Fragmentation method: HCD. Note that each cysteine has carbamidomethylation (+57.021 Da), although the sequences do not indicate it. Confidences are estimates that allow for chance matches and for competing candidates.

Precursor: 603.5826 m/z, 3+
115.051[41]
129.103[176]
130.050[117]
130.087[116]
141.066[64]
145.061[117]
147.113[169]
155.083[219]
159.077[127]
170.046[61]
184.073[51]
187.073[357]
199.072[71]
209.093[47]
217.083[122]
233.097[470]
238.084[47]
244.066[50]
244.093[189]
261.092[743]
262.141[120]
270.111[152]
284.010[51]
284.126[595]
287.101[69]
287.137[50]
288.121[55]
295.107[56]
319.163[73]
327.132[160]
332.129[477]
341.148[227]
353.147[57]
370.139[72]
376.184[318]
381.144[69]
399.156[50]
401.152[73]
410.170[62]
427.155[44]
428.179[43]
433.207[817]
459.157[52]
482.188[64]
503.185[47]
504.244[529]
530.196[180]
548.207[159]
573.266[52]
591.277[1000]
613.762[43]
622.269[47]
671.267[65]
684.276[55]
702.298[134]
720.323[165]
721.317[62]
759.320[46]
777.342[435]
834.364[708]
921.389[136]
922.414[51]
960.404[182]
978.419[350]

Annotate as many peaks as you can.
y1 +K = 147.113; y2 +D = 262.141; y3 +G = 319.163; y4 +G = 376.184; y5 +G = 433.207; y6 +A = 504.244; y7 +S = 591.277; y8 +E = 720.323; y9 +G = 777.342; y10 +G = 834.364; y11 +S = 921.389; y12 +G = 978.419; b2 +ME = 261.092; b3 +A = 332.129; b5 +SE = 548.207; y1-H2O = 129.103; y1-NH3 = 130.087; y7-H2O = 573.266; y7-H2O^2 = 287.137; y12-H2O = 960.404; y15-H2O^2 = 622.269; b4-H2O = 401.152; b5-H2O = 530.196; b7-H2O = 684.276; a2 = 233.097; GG internal = 115.051; AS-H2O internal = 141.066; GS internal = 145.061; PG internal = 155.083; AS internal = 159.077; GE internal = 187.073; SE-H2O internal = 199.072; SE internal = 217.083; GEG internal = 244.093; EAS-H2O internal = 270.111; EPG internal = 284.126; GGGD internal = 287.101; EAS internal = 288.121; PGEG internal = 341.148; PGEGS internal = 428.179

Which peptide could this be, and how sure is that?
* MEASEPGEGSGGESAGGGDK (confidence 0.99)

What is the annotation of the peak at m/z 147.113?
Peak m/z 147.113 -> y1: the last residue (K), charge 1+.

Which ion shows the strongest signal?
Peak m/z 591.277 -> y7: the last 7 residues (SAGGGDK), charge 1+.

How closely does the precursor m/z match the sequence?
Compared with the calculated m/z (603.5795), the error amounts to +5.1 ppm.

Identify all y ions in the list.
y1, y2, y3, y4, y5, y6, y7, y8, y9, y10, y11 and y12.